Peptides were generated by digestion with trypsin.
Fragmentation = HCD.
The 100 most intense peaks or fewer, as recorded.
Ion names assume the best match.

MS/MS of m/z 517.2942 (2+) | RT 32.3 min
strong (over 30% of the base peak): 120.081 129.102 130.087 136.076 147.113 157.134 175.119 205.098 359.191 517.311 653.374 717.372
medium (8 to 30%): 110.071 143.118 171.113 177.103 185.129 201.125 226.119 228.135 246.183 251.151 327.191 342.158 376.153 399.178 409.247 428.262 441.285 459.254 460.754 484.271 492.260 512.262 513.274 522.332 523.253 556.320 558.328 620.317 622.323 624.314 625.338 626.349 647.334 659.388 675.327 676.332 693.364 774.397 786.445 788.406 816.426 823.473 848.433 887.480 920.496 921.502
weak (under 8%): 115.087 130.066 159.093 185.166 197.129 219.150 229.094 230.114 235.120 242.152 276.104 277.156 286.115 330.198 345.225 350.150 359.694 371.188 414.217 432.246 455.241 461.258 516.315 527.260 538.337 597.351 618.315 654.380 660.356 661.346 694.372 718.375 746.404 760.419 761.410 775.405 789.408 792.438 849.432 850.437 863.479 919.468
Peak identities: 147.113 (y1) | 246.183 (y2) | 409.247 (y3) | 522.332 (y4) | 659.388 (y5) | 330.198 (y5(2+)) | 863.479 (y7) | 432.246 (y7(2+)) | 920.496 (y8) | 460.754 (y8(2+)) | 171.113 (b2) | 228.135 (b3) | 512.262 (b5) | 625.338 (b6) | 788.406 (b7) | 887.480 (b8) | 129.102 (y1-H2O) | 130.087 (y1-NH3) | 143.118 (a2) | 484.271 (a5) | 597.351 (a6) | 760.419 (a7) | 342.158 (int(GFH)) | 399.178 (int(GGFH)) | 414.217 (int(HLY)) | 455.241 (int(GFHL)) | 110.071 (imm H) | 120.081 (imm F) | 136.076 (imm Y) | 461.258 (y8(2+)+i) | 789.408 (b7+i) | 921.502 (y8+i)
Match: LGGFHLYVK
ID confidence: near certain
Not ruled out: none
Modifications: none | Explained intensity: 36% | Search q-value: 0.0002 | Residues whose order the peaks leave open: none